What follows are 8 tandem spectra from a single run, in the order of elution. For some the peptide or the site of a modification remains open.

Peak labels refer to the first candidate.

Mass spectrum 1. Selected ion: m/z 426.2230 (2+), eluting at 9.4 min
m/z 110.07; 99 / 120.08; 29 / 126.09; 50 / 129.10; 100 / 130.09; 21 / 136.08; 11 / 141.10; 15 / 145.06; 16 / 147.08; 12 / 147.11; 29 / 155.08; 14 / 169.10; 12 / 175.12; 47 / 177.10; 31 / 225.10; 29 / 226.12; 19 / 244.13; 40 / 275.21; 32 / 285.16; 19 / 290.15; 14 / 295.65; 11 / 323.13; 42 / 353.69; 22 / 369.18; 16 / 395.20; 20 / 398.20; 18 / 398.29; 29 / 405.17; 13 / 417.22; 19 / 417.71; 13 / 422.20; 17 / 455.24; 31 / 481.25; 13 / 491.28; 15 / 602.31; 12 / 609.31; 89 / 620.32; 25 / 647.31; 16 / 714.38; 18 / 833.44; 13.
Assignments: nothing assigned
Interpretation: unassigned

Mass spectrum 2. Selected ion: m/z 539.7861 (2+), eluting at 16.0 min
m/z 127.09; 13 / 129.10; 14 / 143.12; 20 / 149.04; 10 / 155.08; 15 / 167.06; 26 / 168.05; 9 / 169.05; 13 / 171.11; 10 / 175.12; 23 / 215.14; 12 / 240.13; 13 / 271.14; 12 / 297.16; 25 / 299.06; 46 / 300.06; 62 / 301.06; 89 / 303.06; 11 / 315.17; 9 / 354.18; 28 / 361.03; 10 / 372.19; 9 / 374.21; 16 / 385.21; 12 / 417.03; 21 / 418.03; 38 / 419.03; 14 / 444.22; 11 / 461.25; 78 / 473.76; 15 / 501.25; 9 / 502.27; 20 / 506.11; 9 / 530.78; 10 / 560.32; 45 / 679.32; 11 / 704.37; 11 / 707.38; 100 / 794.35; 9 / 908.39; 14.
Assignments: 175.12 y1 +R, 374.21 y3 +AQ, 461.25 y4 +S, 560.32 y5 +V, 707.38 y6 +F, 372.19 b2 +EK(+114.04), 444.22 y4-NH3, 354.18 b2-H2O, 501.25 b3-H2O, 530.78 parent-H2O^2
Interpretation: EK(+114.04)FVSAQR, 95%
Elemental formula: C46H75N15O15

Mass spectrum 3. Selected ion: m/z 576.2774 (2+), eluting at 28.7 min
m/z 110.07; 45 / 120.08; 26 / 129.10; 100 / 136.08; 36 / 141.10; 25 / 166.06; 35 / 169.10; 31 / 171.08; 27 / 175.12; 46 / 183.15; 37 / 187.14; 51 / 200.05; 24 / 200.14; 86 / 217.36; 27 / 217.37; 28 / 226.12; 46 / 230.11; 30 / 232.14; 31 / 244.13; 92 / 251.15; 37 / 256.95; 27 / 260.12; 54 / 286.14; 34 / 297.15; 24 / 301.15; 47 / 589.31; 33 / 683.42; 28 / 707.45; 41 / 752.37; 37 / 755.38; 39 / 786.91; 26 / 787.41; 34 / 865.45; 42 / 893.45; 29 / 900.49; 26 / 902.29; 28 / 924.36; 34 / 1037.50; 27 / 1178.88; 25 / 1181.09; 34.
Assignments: nothing assigned
Interpretation: not identified

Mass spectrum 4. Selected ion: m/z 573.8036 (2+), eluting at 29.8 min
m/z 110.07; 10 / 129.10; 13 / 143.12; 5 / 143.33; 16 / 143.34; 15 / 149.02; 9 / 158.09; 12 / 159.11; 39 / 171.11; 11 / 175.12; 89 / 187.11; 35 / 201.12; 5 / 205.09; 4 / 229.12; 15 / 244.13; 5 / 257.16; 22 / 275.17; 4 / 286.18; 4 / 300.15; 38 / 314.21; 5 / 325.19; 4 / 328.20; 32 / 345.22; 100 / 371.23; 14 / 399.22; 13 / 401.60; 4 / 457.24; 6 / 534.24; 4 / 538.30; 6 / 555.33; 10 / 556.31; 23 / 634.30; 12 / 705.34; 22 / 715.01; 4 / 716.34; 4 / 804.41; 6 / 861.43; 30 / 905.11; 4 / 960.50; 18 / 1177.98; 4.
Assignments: nothing assigned
Interpretation: unassigned

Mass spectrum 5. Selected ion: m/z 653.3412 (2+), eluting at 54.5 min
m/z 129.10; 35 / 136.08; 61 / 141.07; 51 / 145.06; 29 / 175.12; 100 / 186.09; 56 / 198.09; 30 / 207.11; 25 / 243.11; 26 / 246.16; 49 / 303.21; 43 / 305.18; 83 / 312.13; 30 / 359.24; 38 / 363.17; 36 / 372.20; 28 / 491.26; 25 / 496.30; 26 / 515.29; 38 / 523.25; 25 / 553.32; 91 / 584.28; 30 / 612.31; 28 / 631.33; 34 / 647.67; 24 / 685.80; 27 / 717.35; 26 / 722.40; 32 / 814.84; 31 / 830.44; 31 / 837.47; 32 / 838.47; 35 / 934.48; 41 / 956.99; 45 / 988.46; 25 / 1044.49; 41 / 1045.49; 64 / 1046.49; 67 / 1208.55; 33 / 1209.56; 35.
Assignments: 175.12 y1 +R, 303.21 y2 +K, 515.29 y4 +PD, 717.35 y6 +SD, 830.44 y7 +L, 363.17 b3 +SFQ, 612.31 y5-H2O, 207.11 a2
Interpretation: SFQILSDPDKR, 80%

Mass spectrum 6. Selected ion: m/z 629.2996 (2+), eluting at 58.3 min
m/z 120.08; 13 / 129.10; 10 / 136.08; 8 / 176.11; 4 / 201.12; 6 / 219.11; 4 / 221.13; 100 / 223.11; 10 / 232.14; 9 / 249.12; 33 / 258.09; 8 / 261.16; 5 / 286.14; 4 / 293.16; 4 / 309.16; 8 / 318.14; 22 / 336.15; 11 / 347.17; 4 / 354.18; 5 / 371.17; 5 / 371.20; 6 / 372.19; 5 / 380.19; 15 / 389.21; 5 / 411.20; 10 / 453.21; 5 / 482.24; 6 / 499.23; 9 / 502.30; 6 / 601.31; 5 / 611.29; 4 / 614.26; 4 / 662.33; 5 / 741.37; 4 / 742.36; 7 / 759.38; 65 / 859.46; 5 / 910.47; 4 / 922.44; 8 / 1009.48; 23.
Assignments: nothing assigned
Interpretation: no peptide assigned

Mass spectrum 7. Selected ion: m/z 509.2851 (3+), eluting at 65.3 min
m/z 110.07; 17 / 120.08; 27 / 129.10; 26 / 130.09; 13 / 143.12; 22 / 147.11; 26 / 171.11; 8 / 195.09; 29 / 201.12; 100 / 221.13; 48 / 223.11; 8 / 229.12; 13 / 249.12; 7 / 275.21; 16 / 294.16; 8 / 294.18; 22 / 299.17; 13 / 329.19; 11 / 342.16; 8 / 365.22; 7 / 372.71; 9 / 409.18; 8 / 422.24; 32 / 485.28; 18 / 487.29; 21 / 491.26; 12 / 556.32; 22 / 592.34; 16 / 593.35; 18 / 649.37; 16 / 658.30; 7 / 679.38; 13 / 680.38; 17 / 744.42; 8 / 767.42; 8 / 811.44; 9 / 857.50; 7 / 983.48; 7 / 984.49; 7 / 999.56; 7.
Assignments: 147.11 y1 +K, 275.21 y2 +K, 487.29 y4 +PD, 999.56 y8, 649.37 y11^2 +GIQ, 229.12 b2 +DI, 129.10 y1-H2O, 130.09 y1-NH3, 201.12 a2, 299.17 int(GIQ), 110.07 imm(H)
Interpretation: DIGIQYVHIPDKK, 90%
Elemental formula: C70H112N18O20
Likely interfering peptide: TFGHVDTSSGLGAFK (3+), giving 249.12 b2, 294.18 y2, 365.22 y3, 422.24 y4, 592.34 y6, 679.38 y7

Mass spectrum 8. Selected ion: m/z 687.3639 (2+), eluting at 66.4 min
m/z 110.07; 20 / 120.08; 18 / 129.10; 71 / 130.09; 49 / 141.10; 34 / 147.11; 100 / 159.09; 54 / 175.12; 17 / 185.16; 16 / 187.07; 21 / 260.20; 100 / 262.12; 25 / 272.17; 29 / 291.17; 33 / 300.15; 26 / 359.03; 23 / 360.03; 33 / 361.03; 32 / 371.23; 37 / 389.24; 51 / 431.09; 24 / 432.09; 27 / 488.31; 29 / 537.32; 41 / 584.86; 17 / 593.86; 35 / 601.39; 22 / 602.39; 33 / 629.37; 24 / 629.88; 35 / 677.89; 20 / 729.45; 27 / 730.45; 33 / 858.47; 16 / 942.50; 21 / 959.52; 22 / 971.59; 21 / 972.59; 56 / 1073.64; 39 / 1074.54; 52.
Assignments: 175.12 y1 +R, 629.37 y6, 858.47 y8 +QT, 959.52 y9 +T, 1074.54 y10 +D, 942.50 y9-NH3, 272.17 a2, 159.09 imm(W)
Interpretation: IWDTQTGVQLGR, 85%
Elemental formula: C60H96N18O19

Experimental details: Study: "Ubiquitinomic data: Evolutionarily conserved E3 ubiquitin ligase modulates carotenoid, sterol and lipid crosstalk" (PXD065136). Taxonomy: Phaffia rhodozyma. Sample conditions: strain: CBS 6938; genotype: wild type; material: cells; time: 12 h culture; extract: K-ε-GG ubiquitin remnant peptide enrichment. Digest: trypsin. Acquired on Q Exactive HF-X with HCD.